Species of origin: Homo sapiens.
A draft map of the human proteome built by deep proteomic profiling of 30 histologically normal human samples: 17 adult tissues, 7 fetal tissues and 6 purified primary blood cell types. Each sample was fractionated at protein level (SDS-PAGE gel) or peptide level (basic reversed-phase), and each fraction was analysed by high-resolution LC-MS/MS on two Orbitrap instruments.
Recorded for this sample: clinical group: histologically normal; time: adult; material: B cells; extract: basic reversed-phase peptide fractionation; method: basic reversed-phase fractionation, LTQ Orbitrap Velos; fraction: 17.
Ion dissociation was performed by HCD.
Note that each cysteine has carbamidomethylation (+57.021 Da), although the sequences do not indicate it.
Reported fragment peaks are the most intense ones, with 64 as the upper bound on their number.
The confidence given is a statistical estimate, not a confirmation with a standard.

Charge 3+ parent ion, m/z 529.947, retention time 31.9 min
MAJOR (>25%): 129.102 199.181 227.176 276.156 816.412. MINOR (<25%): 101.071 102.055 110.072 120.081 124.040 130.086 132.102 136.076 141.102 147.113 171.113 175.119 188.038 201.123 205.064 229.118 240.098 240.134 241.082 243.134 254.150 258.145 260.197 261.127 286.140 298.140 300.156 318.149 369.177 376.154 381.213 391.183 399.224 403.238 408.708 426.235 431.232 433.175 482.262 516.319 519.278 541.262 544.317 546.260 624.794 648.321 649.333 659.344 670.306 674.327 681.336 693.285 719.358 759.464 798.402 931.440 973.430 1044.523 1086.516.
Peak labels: 147.113 (y1), 276.156 (y2), 391.183 (y3), 519.278 (y4), 648.321 (y5), 719.358 (y6), 816.412 (y7), 408.708 (y7++), 931.440 (y8), 1044.523 (y9), 624.794 (y11++), 681.336 (y12++), 227.176 (b2), 544.317 (b5), 129.102 (y1-H2O), 130.086 (y1-NH3), 258.145 (y2-H2O), 798.402 (y7-H2O), 649.333 (y12-CH4SO++), 199.181 (a2), 516.319 (a5), 171.113 (internal LG), 201.123 (internal LD-CO), 205.064 (internal GM[Oxidation]), 229.118 (internal LD), 261.127 (internal M[Oxidation]L), 298.140 (internal PAE), 318.149 (internal LGM[Oxidation]), 376.154 (internal M[Oxidation]LD), 426.235 (internal PAEK), 431.232 (internal LLGM[Oxidation]), 433.175 (internal GM[Oxidation]LD), 541.262 (internal PAEKD), 670.306 (internal PAEKDE), 102.055 (Imm-E)
Assignment: ILLGM[Oxidation]LDPAEKDEK
Confidence: very strong, 99%
Also possible: -
Modified residues: oxidation on M5
Elemental formula: C69H118N16O24S
Monoisotopic mass: 1586.8226 Da
Backbone bonds with an ion: 11 of 13
Precursor neutral mass: 1586.819 Da
Residues whose order the peaks leave open: G4-M5